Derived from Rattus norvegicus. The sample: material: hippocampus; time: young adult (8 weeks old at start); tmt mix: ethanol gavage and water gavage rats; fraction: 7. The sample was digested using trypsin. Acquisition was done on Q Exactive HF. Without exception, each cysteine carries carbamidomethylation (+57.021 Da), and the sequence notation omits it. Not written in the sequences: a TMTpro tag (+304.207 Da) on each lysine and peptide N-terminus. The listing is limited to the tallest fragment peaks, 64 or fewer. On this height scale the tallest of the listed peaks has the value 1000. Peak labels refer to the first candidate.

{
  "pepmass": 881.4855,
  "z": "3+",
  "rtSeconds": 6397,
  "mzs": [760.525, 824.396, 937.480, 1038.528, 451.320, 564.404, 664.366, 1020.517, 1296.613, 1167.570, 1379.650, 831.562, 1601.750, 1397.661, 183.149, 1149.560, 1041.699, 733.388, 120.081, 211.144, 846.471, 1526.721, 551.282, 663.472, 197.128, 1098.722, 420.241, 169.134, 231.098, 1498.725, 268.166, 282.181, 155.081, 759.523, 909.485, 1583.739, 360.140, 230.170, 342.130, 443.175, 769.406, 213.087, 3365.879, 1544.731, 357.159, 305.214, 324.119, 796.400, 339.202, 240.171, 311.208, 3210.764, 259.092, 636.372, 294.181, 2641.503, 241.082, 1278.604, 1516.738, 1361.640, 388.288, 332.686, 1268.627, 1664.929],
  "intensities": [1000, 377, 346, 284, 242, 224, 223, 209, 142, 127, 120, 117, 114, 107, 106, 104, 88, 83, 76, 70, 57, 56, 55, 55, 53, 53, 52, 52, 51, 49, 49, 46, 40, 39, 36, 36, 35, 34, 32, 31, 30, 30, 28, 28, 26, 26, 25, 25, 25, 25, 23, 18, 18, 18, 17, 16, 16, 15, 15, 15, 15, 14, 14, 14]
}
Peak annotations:
451.320,y1 +K
564.404,y2 +I
663.472,y3 +V
760.525,y4 +P
831.562,y5 +A
1041.699,y7 +PL
1098.722,y8 +G
420.241,b1 +D
551.282,b2 +M
664.366,b3 +L
824.396,b4 +C
937.480,b5 +I
1038.528,b6 +T
1167.570,b7 +E
1296.613,b8 +E
1397.661,b9 +T
1544.731,b10 +F
1601.750,b11 +G
1020.517,b6-18
1149.560,b7-18
1278.604,b8-18
1379.650,b9-18
1526.721,b10-18
1583.739,b11-18
636.372,a3
796.400,a4
909.485,a5
1268.627,a8
1516.738,a10
155.081,int(GP)
169.134,int(PV-28)
183.149,int(PL-28)
197.128,int(PV)
211.144,int(PL)
213.087,int(TE-18)
231.098,int(TE)
241.082,int(EE-18)
259.092,int(EE)
268.166,int(GPL)
282.181,int(PLA)
339.202,int(GPLA)
342.130,int(TEE-18)
360.140,int(TEE)
120.081,F immonium
305.214,whole tag
Sequence: DMLCITEETFGPLAPVIK (secure, 99%)
Theoretical neutral mass: 2641.4356 Da | Explained intensity: 90% | Bonds covered: 16 of 17 | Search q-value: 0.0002 | Source protein: Succinate-semialdehyde dehydrogenase, mitochondrial (Aldh5a1, A0ABK0LYL6) | Position in protein: 510-527 | Species: Rattus norvegicus | Order not fixed by the main ion series: P12-L13